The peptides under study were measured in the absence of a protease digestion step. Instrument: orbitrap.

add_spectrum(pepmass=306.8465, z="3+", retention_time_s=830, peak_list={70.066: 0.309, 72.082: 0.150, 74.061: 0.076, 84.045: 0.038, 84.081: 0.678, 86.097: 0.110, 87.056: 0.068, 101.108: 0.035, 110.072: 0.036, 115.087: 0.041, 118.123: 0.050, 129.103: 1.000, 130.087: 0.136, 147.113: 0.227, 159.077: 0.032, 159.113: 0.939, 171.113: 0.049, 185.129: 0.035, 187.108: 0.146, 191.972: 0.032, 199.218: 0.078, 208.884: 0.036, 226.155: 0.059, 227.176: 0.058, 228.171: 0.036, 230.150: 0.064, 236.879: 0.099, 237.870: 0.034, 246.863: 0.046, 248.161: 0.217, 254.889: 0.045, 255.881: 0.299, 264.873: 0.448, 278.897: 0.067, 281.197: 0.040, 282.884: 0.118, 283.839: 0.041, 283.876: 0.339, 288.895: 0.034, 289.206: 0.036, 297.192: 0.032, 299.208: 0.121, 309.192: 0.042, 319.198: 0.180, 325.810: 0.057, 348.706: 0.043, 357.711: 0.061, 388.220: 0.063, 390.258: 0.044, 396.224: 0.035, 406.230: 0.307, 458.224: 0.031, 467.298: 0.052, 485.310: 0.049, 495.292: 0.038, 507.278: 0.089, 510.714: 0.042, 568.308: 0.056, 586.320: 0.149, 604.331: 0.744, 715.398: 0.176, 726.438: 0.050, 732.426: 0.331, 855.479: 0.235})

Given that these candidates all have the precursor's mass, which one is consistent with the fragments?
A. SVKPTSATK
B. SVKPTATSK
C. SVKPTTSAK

The peptide is SVKPTSATK (A). Ion types: b and y; matched: 9 for A, 7 for B and 7 for C.

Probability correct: 0.99
Peak annotations: 70.066 (imm(P)), 72.082 (imm(V)), 74.061 (y1 2+), 84.081 (imm(K-NH3)), 101.108 (imm(K)), 129.103 (y1-H2O), 130.087 (y1-NH3), 147.113 (y1), 159.077 (int. SA), 159.113 (a2), 187.108 (b2), 226.155 (int. KP), 228.171 (int. VK), 230.150 (y2-H2O), 248.161 (y2), 297.192 (b3-H2O), 319.198 (y3), 357.711 (y7-H2O 2+), 388.220 (y4-H2O), 406.230 (y4), 458.224 (int. PTSAT), 495.292 (b5-H2O), 507.278 (y5), 586.320 (y6-H2O), 604.331 (y6), 715.398 (y7-NH3), 732.426 (y7)